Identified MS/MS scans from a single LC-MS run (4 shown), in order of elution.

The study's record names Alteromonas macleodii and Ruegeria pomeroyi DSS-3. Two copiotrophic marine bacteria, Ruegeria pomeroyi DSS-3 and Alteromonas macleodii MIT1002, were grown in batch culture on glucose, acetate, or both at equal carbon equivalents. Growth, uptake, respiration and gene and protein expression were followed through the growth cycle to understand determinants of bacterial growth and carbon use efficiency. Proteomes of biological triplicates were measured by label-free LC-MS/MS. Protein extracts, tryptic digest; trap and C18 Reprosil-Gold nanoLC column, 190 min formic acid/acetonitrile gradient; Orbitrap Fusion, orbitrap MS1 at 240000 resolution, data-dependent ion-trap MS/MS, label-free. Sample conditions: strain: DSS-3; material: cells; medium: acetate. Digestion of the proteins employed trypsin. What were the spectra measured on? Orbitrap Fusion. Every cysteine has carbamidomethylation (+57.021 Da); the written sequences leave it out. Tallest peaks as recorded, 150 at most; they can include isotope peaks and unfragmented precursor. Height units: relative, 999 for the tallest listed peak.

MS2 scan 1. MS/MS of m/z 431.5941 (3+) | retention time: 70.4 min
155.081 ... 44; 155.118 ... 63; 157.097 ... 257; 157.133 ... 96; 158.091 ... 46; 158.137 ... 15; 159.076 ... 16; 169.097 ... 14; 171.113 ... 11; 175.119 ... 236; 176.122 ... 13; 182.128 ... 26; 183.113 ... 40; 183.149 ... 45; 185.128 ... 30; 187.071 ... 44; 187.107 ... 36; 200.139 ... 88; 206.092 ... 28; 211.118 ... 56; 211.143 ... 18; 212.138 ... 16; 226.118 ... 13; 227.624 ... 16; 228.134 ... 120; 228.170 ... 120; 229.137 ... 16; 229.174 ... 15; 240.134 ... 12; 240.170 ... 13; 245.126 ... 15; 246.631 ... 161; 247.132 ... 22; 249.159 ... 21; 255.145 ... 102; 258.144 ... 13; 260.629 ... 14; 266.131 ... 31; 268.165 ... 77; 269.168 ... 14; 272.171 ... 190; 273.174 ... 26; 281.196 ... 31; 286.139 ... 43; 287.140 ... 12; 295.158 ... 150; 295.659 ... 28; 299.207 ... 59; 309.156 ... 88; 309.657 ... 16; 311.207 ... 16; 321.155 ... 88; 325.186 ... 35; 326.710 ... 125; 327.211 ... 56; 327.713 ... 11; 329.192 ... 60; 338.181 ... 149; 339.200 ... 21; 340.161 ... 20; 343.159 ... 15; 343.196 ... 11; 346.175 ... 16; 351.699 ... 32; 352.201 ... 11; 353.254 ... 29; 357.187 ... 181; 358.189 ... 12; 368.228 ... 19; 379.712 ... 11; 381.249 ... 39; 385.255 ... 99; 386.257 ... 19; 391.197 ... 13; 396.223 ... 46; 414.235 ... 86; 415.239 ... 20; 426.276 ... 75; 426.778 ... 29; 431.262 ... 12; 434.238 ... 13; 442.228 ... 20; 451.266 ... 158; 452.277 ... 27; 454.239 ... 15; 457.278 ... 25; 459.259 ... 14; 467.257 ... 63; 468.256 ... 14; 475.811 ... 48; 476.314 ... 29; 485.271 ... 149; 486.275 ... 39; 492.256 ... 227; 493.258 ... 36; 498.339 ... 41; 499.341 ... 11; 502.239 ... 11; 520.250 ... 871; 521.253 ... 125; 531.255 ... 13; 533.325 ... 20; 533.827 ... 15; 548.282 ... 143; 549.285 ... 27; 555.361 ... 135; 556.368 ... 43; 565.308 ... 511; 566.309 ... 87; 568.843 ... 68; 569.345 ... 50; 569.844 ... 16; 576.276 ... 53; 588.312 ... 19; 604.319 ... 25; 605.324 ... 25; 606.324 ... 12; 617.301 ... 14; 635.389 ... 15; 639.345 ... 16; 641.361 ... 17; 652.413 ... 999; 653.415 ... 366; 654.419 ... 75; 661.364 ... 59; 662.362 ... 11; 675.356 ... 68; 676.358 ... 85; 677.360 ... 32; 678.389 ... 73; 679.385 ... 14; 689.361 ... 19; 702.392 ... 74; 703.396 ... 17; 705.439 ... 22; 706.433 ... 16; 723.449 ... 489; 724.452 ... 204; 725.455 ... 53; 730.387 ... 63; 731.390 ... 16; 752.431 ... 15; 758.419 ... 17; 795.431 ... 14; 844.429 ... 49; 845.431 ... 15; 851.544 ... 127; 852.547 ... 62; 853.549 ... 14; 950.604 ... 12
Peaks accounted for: 175.119 [y1]; 272.171 [y2]; 385.255 [y3]; 498.339 [y4]; 555.361 [y5]; 652.413 [y6]; 326.710 [y6++]; 723.449 [y7]; 851.544 [y8]; 426.276 [y8++]; 475.811 [y9++]; 533.325 [y10++]; 568.843 [y11++]; 157.097 [b2]; 228.134 [b3]; 343.159 [b4]; 442.228 [b5]; 641.361 [b7]; 795.431 [b9]; 158.091 [y1-NH3]; 255.145 [y2-NH3]; 368.228 [y3-NH3]; 635.389 [y6-NH3]; 200.139 [a3]; 414.235 [a5]; 226.118 [APG internal]; 268.165 [PGI internal]; 286.139 [VAD internal]; 299.207 [VKA internal]; 339.200 [APGI internal]; 343.196 [DVK internal]; 381.249 [PGII internal]; 176.122 [y1 13C]; 229.137 [b3 13C]; 269.168 [PGI internal 13C]; 273.174 [y2 13C]; 287.140 [VAD internal 13C]; 327.211 [y6++ 13C]; 327.713 [y6++ 13C2]; 386.257 [y3 13C]; 415.239 [a5 13C]; 426.778 [y8++ 13C]; 476.314 [y9++ 13C]; 499.341 [y4 13C]; 533.827 [y10++ 13C]; 556.368 [y5 13C]; 569.345 [y11++ 13C]; 569.844 [y11++ 13C2]; 653.415 [y6 13C]; 654.419 [y6 13C2]; 724.452 [y7 13C]; 725.455 [y7 13C2]; 852.547 [y8 13C]; 853.549 [y8 13C2]
Leading candidate: GVADVKAPGIIPR
How sure: 0.99
Mods: none
Formula: C58H101N17O16
Organism: Ruegeria pomeroyi
Another precursor seems to contribute: AREYPLNLYR, charge 3, m/z 432.23; its peaks: 338.181 [y2]; 357.187 [b3]; 451.266 [y3]; 520.250 [b4]; 565.308 [y4]; 617.301 [b5]; 678.389 [y5]; 730.387 [b6]; 844.429 [b7]

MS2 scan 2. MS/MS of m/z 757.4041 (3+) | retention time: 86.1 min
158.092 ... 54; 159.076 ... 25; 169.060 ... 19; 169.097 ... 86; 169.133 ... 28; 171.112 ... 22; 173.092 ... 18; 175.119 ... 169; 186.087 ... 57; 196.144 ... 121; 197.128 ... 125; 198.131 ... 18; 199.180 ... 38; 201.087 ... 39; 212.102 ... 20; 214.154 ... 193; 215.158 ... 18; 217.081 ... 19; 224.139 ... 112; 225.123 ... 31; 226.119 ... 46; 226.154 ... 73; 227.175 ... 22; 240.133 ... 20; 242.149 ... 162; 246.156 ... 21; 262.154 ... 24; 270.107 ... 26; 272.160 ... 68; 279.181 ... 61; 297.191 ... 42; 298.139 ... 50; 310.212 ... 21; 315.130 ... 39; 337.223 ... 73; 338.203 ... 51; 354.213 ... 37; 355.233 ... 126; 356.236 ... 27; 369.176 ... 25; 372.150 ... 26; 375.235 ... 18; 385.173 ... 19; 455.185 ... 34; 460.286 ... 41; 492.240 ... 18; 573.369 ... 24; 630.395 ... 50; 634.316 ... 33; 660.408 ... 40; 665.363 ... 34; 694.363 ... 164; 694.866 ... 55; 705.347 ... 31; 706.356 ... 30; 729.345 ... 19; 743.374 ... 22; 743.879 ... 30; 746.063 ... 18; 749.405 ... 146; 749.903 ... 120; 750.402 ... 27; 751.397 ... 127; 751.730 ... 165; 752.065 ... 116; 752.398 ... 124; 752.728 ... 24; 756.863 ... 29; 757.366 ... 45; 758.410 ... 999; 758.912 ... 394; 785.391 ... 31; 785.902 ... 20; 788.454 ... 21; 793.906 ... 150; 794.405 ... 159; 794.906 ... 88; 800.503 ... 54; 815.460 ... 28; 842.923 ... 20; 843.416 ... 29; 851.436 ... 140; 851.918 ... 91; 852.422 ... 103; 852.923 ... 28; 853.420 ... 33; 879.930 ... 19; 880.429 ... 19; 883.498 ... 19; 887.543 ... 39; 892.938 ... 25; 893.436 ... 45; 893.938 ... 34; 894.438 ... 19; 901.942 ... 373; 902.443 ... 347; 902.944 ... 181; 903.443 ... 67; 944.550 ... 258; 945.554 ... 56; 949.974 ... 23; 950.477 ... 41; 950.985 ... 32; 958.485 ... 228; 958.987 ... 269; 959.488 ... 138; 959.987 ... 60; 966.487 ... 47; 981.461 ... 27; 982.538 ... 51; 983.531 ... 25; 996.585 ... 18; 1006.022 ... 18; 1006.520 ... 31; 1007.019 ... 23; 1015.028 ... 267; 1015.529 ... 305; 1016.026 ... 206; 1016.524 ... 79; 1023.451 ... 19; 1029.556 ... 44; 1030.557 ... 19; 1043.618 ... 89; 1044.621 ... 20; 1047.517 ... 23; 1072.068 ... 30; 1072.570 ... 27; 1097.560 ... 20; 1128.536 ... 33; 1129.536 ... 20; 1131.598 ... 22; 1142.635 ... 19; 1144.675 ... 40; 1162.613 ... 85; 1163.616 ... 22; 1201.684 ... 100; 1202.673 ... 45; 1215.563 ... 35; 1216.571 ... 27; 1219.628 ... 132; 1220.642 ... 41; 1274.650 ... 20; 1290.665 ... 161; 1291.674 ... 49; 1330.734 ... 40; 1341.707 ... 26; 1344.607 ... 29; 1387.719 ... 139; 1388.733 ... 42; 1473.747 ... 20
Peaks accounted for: 175.119 [y1]; 460.286 [y4]; 573.369 [y5]; 660.408 [y6]; 788.454 [y7]; 982.538 [y9]; 1097.560 [y10]; 743.374 [y13++]; 793.906 [y14++]; 901.942 [y16++]; 958.485 [y17++]; 1015.028 [y18++]; 242.149 [b2]; 355.233 [b3]; 158.092 [y1-NH3]; 785.391 [y14-NH3++]; 892.938 [y16-H2O++]; 893.436 [y16-NH3++]; 949.974 [y17-NH3++]; 1006.022 [y18-H2O++]; 1006.520 [y18-NH3++]; 224.139 [b2-H2O]; 225.123 [b2-NH3]; 337.223 [b3-H2O]; 338.203 [b3-NH3]; 214.154 [a2]; 751.397 [parent-H2O+++]; 173.092 [AT internal]; 199.180 [LL-CO internal]; 217.081 [TD internal]; 227.175 [LL internal]; 215.158 [a2 13C]; 356.236 [b3 13C]; 743.879 [y13++ 13C]; 751.730 [parent-H2O+++ 13C]; 752.065 [parent-H2O+++ 13C2]; 752.398 [parent-H2O+++ 13C3]; 794.405 [y14++ 13C]; 794.906 [y14++ 13C2]; 893.938 [y16-NH3++ 13C]; 894.438 [y16-NH3++ 13C2]; 902.443 [y16++ 13C]; 902.944 [y16++ 13C2]; 903.443 [y16++ 13C3]; 950.477 [y17-NH3++ 13C]; 950.985 [y17-NH3++ 13C2]; 958.987 [y17++ 13C]; 959.488 [y17++ 13C2]; 959.987 [y17++ 13C3]; 1007.019 [y18-NH3++ 13C]; 1015.529 [y18++ 13C]; 1016.026 [y18++ 13C2]; 1016.524 [y18++ 13C3]
Leading candidate: QLLITDTTMRDGHQSLLATR
How sure: 0.99
Mods: none
Formula: C95H164N30O32S
Organism: Ruegeria pomeroyi

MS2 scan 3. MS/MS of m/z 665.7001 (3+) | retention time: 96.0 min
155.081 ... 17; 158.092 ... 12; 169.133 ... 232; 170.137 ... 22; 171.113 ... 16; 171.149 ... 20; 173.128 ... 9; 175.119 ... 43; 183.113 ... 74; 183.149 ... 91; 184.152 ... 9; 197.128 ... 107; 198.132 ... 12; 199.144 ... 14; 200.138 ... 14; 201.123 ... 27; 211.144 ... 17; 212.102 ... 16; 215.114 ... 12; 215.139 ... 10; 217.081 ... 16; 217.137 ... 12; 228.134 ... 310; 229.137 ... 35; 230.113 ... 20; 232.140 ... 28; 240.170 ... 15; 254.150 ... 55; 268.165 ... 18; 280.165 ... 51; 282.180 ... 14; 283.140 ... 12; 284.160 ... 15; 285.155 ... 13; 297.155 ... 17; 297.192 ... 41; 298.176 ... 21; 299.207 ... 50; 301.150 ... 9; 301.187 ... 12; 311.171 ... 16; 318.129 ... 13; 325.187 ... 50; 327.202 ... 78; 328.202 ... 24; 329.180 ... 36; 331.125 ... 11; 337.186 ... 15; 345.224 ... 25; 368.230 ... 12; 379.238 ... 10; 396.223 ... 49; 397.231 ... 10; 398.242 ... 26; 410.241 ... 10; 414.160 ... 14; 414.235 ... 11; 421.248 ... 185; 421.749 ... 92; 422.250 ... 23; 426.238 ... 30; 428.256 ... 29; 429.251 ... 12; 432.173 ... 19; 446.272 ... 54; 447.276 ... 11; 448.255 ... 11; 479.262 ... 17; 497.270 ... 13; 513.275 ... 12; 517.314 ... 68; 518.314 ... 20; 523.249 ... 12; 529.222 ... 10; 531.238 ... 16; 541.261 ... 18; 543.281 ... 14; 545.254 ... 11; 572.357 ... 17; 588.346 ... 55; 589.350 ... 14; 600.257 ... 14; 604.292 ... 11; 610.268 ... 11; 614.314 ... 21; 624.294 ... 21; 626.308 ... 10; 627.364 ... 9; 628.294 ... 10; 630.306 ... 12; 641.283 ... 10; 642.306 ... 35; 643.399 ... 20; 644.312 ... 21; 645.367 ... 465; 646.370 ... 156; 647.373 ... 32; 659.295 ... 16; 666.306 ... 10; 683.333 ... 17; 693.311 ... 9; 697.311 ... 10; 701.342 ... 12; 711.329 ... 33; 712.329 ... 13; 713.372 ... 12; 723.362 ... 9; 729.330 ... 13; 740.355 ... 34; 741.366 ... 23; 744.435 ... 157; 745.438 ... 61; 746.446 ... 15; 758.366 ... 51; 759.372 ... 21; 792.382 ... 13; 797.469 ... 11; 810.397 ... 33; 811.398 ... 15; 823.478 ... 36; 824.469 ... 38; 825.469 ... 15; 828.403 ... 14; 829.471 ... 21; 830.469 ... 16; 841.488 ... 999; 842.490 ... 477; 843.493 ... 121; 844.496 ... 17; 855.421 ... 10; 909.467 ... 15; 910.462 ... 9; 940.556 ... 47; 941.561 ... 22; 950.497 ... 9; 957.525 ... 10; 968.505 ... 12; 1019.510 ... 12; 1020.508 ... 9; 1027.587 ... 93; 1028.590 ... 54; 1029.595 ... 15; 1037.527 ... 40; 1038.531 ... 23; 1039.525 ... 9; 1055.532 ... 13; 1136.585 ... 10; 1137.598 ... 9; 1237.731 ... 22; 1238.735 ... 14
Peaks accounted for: 175.119 [y1]; 232.140 [y2]; 345.224 [y3]; 446.272 [y4]; 588.346 [y6]; 645.367 [y7]; 744.435 [y8]; 841.488 [y9]; 421.248 [y9++]; 940.556 [y10]; 1027.587 [y11]; 1237.731 [y13]; 228.134 [b3]; 327.202 [b4]; 543.281 [b6]; 701.342 [b8]; 758.366 [b9]; 855.421 [b10]; 968.505 [b11]; 1055.532 [b12]; 158.092 [y1-NH3]; 215.114 [y2-NH3]; 823.478 [y9-H2O]; 824.469 [y9-NH3]; 410.241 [b5-H2O]; 626.308 [b7-H2O]; 683.333 [b8-H2O]; 740.355 [b9-H2O]; 950.497 [b11-H2O]; 1037.527 [b12-H2O]; 1136.585 [b13-H2O]; 200.138 [a3]; 299.207 [a4]; 155.081 [GP internal]; 169.133 [VP-CO internal]; 171.113 [AV internal]; 171.149 [VV-CO internal]; 173.128 [VT-CO internal]; 183.113 [VT-H2O internal]; 183.149 [PI-CO internal]; 197.128 [VP internal]; 199.144 [VV internal]; 201.123 [VT internal]; 211.144 [PI internal]; 212.102 [GGP internal]; 215.139 [TL internal]; 217.081 [TD internal]; 254.150 [PVG internal]; 268.165 [GPI internal]; 280.165 [PIS-H2O internal]; 284.160 [SVP internal]; 298.176 [PIS internal]; 301.150 [GAAT internal]; 318.129 [TDT internal]; 325.187 [GGPI internal]; 331.125 [DTGG internal]; 396.223 [PVGAA internal]; 497.270 [PVGAAT internal]; 170.137 [VP-CO internal 13C]; 184.152 [PI-CO internal 13C]; 198.132 [VP internal 13C]; 229.137 [b3 13C]; 328.202 [b4 13C]; 421.749 [y9++ 13C]; 422.250 [y9++ 13C2]; 447.276 [y4 13C]; 589.350 [y6 13C]; 646.370 [y7 13C]; 647.373 [y7 13C2]; 745.438 [y8 13C]; 746.446 [y8 13C2]; 759.372 [b9 13C]; 825.469 [y9-NH3 13C]; 842.490 [y9 13C]; 843.493 [y9 13C2]; 844.496 [y9 13C3]; 941.561 [y10 13C]; 1028.590 [y11 13C]; 1029.595 [y11 13C2]; 1038.531 [b12-H2O 13C]; 1039.525 [b12-H2O 13C2]; 1137.598 [b13-H2O 13C]; 1238.735 [y13 13C]
Leading candidate: GAVVTDTGGPISVPVGAATLGR
How sure: 0.99
Mods: none
Formula: C86H147N25O29
Organism: Ruegeria pomeroyi

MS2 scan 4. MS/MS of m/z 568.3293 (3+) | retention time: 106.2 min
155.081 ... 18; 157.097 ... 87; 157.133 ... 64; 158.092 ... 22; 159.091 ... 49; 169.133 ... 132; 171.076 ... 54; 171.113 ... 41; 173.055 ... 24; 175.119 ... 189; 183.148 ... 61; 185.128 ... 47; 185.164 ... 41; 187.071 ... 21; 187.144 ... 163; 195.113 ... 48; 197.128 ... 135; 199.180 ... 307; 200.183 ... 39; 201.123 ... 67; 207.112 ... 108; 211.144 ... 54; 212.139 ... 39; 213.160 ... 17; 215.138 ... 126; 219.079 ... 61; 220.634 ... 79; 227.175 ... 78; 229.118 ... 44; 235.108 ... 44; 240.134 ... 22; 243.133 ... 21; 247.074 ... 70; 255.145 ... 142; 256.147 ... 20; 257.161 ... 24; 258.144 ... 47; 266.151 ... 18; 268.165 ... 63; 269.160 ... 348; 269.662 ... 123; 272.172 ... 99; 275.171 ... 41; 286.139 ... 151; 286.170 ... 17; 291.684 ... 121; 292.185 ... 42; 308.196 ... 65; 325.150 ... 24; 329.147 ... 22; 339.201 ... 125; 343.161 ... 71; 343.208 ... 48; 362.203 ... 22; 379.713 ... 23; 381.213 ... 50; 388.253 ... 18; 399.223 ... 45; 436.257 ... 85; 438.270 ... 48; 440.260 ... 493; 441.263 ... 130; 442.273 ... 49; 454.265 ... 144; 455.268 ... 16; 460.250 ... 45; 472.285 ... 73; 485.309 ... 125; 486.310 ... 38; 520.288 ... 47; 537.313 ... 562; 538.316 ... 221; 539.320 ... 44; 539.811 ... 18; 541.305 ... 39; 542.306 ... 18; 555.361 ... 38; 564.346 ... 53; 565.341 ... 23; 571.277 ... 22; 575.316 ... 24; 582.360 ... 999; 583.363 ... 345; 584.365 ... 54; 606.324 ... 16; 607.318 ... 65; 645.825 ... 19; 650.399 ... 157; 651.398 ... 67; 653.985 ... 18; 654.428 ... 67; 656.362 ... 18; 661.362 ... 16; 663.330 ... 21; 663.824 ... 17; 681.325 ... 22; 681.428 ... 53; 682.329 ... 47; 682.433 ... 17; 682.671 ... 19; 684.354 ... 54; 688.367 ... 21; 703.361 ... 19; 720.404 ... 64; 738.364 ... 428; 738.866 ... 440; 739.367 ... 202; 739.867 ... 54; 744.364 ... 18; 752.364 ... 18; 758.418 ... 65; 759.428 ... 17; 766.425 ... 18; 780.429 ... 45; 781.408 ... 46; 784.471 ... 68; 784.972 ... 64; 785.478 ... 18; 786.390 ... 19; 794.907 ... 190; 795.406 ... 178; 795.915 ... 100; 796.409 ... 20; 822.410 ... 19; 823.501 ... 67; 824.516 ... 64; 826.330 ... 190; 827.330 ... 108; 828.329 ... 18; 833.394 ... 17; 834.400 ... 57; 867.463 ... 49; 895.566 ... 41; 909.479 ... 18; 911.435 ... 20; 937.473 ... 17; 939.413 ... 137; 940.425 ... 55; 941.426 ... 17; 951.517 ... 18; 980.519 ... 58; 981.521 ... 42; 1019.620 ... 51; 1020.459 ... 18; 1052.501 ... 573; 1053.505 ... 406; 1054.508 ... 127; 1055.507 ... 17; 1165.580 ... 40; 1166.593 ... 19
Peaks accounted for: 275.171 [y2]; 388.253 [y3]; 485.309 [y4]; 582.360 [y5]; 291.684 [y5++]; 681.428 [y6]; 823.501 [y8]; 1019.620 [y10]; 173.055 [b2]; 286.139 [b3]; 343.161 [b4]; 571.277 [b6]; 684.354 [b7]; 781.408 [b8]; 951.517 [b10]; 257.161 [y2-H2O]; 325.150 [b4-H2O]; 258.144 [a3]; 656.362 [a7]; 292.185 [y5++ 13C]; 486.310 [y4 13C]; 583.363 [y5 13C]; 584.365 [y5 13C2]; 682.433 [y6 13C]
Leading candidate: GDLGVELPVAAVPPIQK
How sure: 0.99
Mods: none
Formula: C78H131N19O23
Organism: Ruegeria pomeroyi